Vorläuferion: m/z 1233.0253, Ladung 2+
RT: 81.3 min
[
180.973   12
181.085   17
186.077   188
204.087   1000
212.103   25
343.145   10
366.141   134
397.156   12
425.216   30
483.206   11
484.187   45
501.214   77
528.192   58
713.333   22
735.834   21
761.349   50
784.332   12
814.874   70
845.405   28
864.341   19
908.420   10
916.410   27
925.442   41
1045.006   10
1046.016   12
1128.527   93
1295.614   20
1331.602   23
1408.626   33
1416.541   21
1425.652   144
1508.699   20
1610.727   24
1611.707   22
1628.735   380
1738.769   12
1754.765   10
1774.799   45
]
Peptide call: unidentified
Observed mass: 2464.036 Da

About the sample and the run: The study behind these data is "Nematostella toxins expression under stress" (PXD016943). Source organism: Nematostella vectensis. enzyme=trypsin. Instrument: Q Exactive, HCD.